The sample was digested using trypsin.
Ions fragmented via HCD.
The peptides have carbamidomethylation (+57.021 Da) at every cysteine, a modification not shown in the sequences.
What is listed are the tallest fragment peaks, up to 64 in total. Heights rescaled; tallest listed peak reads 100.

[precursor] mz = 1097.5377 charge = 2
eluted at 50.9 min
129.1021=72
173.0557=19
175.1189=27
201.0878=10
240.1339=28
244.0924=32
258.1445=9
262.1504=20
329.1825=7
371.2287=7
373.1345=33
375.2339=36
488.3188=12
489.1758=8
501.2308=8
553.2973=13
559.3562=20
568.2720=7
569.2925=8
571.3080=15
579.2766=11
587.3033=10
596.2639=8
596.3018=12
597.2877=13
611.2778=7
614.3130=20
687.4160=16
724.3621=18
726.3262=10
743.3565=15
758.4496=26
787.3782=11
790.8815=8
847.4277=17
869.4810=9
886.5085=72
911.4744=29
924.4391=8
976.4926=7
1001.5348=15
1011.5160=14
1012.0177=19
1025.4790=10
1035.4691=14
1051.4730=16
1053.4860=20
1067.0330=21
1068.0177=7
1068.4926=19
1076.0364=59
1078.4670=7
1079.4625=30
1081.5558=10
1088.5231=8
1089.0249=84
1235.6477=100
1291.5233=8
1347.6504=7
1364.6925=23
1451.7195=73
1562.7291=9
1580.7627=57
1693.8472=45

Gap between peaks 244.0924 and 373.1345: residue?
Difference 129.0421, in line with glutamate (E) (residue mass 129.0426).

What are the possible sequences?
[Carbamyl]-EAEKLESEHPDQAQAILSR (0.99)

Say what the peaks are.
{"1235.6477": "y11+", "1089.0249": "prec-NH3++", "1451.7195": "y13+", "886.5085": "y8+", "1580.7627": "y14+", "1693.8472": "y15+", "375.2339": "y3+", "373.1345": "b3+", "244.0924": "b2+", "1079.4625": "b9-NH3+", "911.4744": "y16++", "240.1339": "int. EK-H2O", "175.1189": "y1+", "758.4496": "y7+", "1364.6925": "y12+", "262.1504": "y2+", "614.3130": "b5+", "559.3562": "y5+", "173.0557": "b1+", "1012.0177": "y18++ isotope", "847.4277": "y15++", "687.4160": "y6+", "1001.5348": "y9+", "743.3565": "b6+", "1011.5160": "y18++", "597.2877": "b5-NH3+", "488.3188": "y4+", "596.3018": "b5-H2O+", "726.3262": "b6-NH3+", "1081.5558": "y10-NH3+", "201.0878": "int. AE", "869.4810": "y8-NH3+", "258.1445": "int. EK", "1088.5231": "prec-H2O++", "501.2308": "b4+", "790.8815": "y14++", "371.2287": "int. EKL", "329.1825": "int. AEK", "611.2778": "int. PDQAQA"}